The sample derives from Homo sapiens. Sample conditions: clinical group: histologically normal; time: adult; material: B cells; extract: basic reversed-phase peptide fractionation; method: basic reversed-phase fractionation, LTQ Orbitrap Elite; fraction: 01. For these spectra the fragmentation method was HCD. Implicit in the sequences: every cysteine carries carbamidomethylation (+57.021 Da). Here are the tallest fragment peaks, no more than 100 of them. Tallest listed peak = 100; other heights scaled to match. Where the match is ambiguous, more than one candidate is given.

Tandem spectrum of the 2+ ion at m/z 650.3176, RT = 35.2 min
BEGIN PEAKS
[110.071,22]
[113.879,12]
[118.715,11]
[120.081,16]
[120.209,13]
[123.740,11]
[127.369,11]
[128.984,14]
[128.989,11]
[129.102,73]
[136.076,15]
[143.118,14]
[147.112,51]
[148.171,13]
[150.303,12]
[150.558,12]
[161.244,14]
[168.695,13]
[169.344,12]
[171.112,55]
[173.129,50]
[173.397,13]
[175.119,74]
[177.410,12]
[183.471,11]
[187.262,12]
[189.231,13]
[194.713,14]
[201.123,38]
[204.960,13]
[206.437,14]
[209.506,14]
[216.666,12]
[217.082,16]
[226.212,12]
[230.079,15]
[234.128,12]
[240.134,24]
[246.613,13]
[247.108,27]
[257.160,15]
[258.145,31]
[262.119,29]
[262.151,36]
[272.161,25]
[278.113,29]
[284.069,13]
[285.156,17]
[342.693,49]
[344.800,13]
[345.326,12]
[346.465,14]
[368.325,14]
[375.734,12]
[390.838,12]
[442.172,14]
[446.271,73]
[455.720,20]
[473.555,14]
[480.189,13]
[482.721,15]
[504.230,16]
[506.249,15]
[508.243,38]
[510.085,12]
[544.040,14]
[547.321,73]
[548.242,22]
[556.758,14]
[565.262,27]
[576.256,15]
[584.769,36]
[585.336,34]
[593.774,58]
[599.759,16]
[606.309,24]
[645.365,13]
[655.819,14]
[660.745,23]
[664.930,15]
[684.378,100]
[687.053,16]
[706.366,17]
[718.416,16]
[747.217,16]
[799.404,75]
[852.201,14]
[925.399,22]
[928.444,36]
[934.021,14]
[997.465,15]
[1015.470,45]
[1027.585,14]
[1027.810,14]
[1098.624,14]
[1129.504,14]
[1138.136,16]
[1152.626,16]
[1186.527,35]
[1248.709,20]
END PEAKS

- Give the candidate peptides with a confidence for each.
  * LGNSEDHTALSR (prob. 0.99)

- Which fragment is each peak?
  684.378: y6; 799.404: y7; 175.119: y1; 547.321: y5; 446.271: y4; 593.774: y11^2; 171.112: b2; 173.129: LS-CO internal; 342.693: y6^2; 1015.470: y9; 201.123: LS internal; 508.243: y9^2; 262.151: y2; 928.444: y8; 584.769: y11-H2O^2; 1186.527: y11; 565.262: y10^2; 272.161: ALS internal; 110.071: immonium H; 925.399: b9; 455.720: y8-H2O^2; 285.156: b3; 217.082: SE internal; 997.465: y9-H2O; 257.160: a3; 1129.504: y10; 143.118: a2; 556.758: y10-NH3^2

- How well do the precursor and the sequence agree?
  We calculate m/z 650.3180, so the error is -0.6 ppm.

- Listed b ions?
  b2, b3 and b9.

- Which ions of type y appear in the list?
  y1, y2, y4, y5, y6, y7, y8, y9, y10 and y11.